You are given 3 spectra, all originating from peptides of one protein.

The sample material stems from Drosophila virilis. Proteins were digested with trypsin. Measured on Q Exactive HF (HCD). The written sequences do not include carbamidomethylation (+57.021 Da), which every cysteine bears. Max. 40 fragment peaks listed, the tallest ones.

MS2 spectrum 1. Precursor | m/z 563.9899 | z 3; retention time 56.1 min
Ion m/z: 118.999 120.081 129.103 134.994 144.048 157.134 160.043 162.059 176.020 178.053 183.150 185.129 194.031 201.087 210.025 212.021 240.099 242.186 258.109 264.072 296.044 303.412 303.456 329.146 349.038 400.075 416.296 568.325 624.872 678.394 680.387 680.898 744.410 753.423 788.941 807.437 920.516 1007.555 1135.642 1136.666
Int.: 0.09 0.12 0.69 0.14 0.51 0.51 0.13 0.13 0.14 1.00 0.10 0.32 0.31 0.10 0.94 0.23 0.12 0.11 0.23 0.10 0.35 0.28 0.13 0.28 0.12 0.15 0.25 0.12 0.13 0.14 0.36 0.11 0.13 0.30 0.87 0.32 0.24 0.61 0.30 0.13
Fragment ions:
416.296 y3
678.394 y5
807.437 y6
920.516 y7
1007.555 y8
1135.642 y9
568.325 y9++
624.872 y10++
753.423 y12++
788.941 y13++
185.129 b2
129.103 y1-H2O
242.186 y2-H2O
680.387 y11-NH3++
744.410 y12-H2O++
157.134 a2
201.087 internal AE
240.099 internal EQ-H2O
258.109 internal EQ
329.146 internal AEQ
120.081 immonium F
Putative peptide: IAEQLKSIEFDRLK
Reliability: very high, 99%
Alternative assignments: none found

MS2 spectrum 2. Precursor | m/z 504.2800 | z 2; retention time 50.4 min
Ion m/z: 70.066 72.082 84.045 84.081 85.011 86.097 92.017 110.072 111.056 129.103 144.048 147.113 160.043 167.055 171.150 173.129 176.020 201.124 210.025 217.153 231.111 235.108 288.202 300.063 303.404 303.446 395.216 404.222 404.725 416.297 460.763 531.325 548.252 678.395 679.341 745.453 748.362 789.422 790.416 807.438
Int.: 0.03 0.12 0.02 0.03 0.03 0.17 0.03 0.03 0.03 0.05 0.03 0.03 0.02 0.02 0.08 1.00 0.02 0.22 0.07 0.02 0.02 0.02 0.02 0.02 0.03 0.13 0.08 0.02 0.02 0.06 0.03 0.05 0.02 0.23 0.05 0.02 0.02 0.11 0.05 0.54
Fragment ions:
147.113 y1
416.297 y3
531.325 y4
678.395 y5
807.438 y6
404.222 y6++
460.763 y7++
201.124 b2
748.362 b6
129.103 y1-H2O
789.422 y6-H2O
790.416 y6-NH3
395.216 y6-H2O++
173.129 a2
84.045 immonium E-H2O
84.081 immonium K-NH3
86.097 immonium L/I
Putative peptide: SIEFDRLK
Reliability: very high, 99%
Alternative assignments: none found

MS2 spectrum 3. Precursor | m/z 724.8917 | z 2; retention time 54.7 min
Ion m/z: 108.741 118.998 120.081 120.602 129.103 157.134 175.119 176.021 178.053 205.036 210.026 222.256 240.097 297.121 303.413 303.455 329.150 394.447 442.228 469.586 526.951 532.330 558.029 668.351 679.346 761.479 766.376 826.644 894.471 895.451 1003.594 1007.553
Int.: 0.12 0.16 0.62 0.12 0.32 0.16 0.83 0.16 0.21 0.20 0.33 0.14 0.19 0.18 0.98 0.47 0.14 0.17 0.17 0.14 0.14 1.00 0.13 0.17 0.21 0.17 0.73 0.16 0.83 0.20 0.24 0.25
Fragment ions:
175.119 y1
679.346 y5
766.376 y6
894.471 y7
1007.553 y8
668.351 y11++
442.228 b4
157.134 a2
120.081 immonium F
Putative peptide: IAEQLKSIEFDR
Reliability: very high, 99%
Alternative assignments: none found

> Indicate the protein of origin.
Uncharacterized protein, isoform A (Dvir\GJ13096, B4LEZ0).

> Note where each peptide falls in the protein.
IAEQLKSIEFDR (268-279), IAEQLKSIEFDRLK (268-281), SIEFDRLK (274-281).

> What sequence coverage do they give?
They account for 14 of the protein's 723 residues (2%).